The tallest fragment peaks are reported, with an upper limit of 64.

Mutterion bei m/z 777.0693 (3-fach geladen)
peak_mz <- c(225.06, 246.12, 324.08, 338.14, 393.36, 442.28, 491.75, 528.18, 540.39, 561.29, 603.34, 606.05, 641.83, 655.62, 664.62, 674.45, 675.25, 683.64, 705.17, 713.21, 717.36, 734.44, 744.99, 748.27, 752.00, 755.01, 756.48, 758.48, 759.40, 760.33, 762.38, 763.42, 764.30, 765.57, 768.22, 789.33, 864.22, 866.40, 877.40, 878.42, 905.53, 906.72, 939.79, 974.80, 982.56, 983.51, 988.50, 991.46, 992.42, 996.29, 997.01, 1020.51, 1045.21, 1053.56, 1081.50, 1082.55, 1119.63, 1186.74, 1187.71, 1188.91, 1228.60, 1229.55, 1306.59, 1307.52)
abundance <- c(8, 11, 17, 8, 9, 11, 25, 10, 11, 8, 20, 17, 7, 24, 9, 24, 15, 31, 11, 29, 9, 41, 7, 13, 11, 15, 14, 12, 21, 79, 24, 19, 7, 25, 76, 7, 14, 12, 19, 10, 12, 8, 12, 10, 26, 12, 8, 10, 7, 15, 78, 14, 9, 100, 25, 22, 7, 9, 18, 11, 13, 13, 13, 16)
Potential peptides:
1) SHINFQRVPMVDTSNPFIAR 99%
Mods: none
Elemental formula: C103H161N31O29S
Calculated mass: 2328.1797 Da
Error: +2.7 ppm
Intensity explained: 27%
Bond coverage: 13 of 19
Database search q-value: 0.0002
Measured neutral mass: 2328.186 Da
Order taken from the database: F5-R7, T13-S14, P16-I18, A19-R20
Peak labels: 225.06 [b2], 246.12 [y2], 338.14 [b3], 442.28 [b7(2+)], 491.75 [b8(2+)], 540.39 [b9(2+)], 603.34 [y5], 606.05 [b10(2+)], 655.62 [b11(2+)], 674.45 [y12(2+)], 713.21 [b12(2+) or b19-H2O(3+)], 717.36 [y6], 748.27 [y19(3+)], 864.22 [b15(2+)], 866.40 [b7-NH3 or y15(2+)], 905.53 [y8], 906.72 [y8 M+1], 939.79 [y16(2+)], 982.56 [b8], 983.51 [b8 M+1], 1020.51 [y9], 1119.63 [y10]

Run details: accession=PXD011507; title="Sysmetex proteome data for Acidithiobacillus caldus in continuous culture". Sample from Acidithiobacillus caldus. Recorded for this sample: strain: DSM 8584; genome: GCF_000175575.2; setting: axenic continuous culture, 38 °C; medium: Mackintosh basal salt medium with 5 mM potassium tetrathionate, pH 2.0. Cleaved with trypsin. Spectra from LTQ Orbitrap Elite, fragmentation method CID. Low-resolution MS/MS; allow 0.5 m/z on fragment masses.